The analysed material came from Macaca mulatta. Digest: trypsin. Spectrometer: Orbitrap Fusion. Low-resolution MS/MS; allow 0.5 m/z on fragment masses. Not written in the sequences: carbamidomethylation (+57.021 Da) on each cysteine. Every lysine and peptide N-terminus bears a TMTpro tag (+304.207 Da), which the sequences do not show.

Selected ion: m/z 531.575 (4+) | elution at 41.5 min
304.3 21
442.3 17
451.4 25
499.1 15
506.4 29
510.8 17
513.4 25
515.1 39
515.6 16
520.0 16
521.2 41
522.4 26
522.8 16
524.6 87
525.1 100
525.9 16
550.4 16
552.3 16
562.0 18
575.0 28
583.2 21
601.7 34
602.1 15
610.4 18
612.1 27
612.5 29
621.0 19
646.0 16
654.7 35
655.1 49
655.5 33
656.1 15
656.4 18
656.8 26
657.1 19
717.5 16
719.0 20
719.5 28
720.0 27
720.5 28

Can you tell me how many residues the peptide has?
11 residues in total.

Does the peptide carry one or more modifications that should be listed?
Negative.

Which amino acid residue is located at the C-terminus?
It is lysine (K).

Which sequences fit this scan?
AQSELAAHQKK (prob. 99%)

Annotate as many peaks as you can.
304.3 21 ?
442.3 17 ?
451.4 25 y1
499.1 15 ?
506.4 29 ?
510.8 17 ?
513.4 25 ?
515.1 39 ?
515.6 16 ?
520.0 16 ?
521.2 41 ?
522.4 26 ?
522.8 16 ?
524.6 87 ?
525.1 100 ?
525.9 16 ?
550.4 16 ?
552.3 16 ?
562.0 18 ?
575.0 28 ?
583.2 21 ?
601.7 34 ?
602.1 15 ?
610.4 18 y5++
612.1 27 ?
612.5 29 ?
621.0 19 b9++
646.0 16 y6++
654.7 35 ?
655.1 49 ?
655.5 33 ?
656.1 15 ?
656.4 18 ?
656.8 26 ?
657.1 19 ?
717.5 16 ?
719.0 20 ?
719.5 28 ?
720.0 27 ?
720.5 28 ?

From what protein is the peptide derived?
Proteasome subunit alpha type-1 (PSMA1, A0A5F8A2M6), residues 90 to 100; the same sequence is also encoded elsewhere (other genes: 1).

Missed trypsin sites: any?
No cut occurred after K10, so the count is 1.